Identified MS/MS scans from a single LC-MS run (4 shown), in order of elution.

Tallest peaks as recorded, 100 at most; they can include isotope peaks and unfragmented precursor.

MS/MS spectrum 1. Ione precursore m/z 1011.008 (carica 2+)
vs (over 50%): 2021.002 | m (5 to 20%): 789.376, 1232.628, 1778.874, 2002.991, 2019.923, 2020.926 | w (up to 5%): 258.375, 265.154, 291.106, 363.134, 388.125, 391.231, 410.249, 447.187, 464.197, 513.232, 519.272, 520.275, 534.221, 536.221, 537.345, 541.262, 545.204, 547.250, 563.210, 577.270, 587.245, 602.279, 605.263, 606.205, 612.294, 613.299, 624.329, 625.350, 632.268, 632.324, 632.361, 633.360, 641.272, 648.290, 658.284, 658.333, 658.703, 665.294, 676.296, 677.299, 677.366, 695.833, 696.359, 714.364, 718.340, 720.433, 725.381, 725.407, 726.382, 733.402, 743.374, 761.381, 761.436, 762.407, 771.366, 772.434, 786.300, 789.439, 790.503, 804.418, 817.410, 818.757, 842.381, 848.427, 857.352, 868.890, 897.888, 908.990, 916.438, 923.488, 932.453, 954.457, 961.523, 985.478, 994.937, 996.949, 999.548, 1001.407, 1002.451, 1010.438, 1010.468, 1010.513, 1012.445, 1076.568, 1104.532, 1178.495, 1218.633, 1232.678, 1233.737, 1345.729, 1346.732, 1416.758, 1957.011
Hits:
  LEGM(+15.99)SAALPSSLDTLEAATK, probability 90%
Identified fragments: y5 519.27 | y6 632.36 | y7 733.40 | y8 848.43 | y9 961.52 | y12 1232.63 | y13 1345.73 | y14 1416.76 | y18 1778.87 | y19++ 954.46 | b4 447.19 | b5 534.22 | b6 605.26 | b7 676.30 | b8 789.38 | b6-CH4SO 541.26 | b6-H2O 587.25 | b7-CH4SO 612.29 | b7-H2O 658.28 | b8-CH4SO 725.38 | b8-H2O 771.37 | a8 761.38 | p 2021.00 | internal GM(+15.99)SA 363.13 | b7 isotope 677.30 | b8-CH4SO isotope 726.38

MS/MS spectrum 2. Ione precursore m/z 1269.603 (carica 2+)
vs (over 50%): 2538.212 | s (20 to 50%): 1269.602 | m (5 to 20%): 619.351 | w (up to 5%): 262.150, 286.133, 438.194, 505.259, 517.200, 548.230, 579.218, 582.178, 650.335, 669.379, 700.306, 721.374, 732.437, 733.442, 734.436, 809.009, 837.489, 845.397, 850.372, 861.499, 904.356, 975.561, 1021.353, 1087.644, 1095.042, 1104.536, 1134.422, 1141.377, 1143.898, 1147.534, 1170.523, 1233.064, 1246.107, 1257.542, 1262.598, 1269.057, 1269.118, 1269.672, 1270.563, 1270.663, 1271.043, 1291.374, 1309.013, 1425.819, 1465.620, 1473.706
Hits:
  MLSPSDDSLSSDSEILEIPFISR, probability 90%
Identified fragments: y2 262.15 | y5 619.35 | y6 732.44 | y9 1087.64 | y21++ 1147.53 | y20-H2O++ 1095.04 | p 2538.21

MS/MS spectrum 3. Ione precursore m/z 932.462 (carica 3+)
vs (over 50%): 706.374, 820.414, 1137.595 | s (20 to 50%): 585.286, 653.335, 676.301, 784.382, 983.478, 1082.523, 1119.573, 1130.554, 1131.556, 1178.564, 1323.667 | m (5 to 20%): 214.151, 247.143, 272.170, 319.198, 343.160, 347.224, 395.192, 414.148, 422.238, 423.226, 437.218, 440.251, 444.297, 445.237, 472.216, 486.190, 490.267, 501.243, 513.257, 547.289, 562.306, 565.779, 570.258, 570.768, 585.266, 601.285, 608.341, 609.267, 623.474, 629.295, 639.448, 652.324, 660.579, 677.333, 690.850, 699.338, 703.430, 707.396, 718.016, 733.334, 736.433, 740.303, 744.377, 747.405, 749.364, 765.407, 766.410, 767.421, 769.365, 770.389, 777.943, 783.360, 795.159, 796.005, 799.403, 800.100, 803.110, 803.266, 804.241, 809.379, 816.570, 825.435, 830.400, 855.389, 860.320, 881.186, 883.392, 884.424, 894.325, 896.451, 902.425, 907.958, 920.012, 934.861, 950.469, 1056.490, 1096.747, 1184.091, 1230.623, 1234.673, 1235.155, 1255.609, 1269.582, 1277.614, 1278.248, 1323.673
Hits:
  QLPTPDIMQLWGDAVFYNPDFISK, probability 99%
Identified fragments: y3 347.22 | y6 706.37 | y7 820.41 | y8 983.48 | y9 1130.55 | y9++ 565.78 | y16++ 950.47 | y20++ 1178.56 | y22++ 1277.61 | b4 440.25 | b6 652.32 | b7 765.41 | b8 896.45 | b10 1137.60 | b11 1323.67 | y12-H2O++ 699.34 | b4-H2O 422.24 | b4-NH3 423.23 | b7-H2O 747.41 | b10-H2O 1119.57 | a2 214.15 | internal GDAV 343.16 | internal LWGD 472.22 | internal PDIMQ 585.27 | b7 isotope 766.41 | y9 isotope 1131.56

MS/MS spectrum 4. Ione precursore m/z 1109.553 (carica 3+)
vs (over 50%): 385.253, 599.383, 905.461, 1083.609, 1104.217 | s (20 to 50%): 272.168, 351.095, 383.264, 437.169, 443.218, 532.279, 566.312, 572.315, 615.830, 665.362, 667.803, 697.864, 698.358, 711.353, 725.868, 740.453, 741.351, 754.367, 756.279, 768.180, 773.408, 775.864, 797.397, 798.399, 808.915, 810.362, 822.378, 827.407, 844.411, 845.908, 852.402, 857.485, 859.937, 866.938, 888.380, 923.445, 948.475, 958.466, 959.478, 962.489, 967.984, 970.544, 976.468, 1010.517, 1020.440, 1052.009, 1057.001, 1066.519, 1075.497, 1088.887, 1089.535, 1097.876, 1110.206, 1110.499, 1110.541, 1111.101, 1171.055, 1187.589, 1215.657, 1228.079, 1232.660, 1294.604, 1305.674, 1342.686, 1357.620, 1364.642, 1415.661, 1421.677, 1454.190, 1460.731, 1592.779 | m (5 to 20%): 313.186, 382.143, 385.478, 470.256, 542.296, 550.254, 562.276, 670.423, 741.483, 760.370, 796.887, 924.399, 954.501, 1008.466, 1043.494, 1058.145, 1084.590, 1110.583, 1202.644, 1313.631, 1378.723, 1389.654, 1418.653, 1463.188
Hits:
  ALQLDFYHTSLM(+15.99)VGAAGSAYMINDAATILPR, probability 85%
  ALQLDFYHTSLMVGAAGSAYM(+15.99)INDAATILPR, probability 5%
Identified fragments (first sequence): y2 272.17 | y3 385.25 | y5 599.38 | y6 670.42 | y9 970.54 | y10 1083.61 | b3 313.19 | b9 1089.54 | b14 1592.78 | b14++ 796.89 | b20++ 1057.00 | b26++ 1364.64 | y20-H2O++ 1010.52 | b12-H2O 1418.65 | b28-NH3++ 1463.19

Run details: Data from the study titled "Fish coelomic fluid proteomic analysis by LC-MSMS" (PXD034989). Peptides were produced with trypsin as the protease. MS/MS acquired on timsTOF Pro.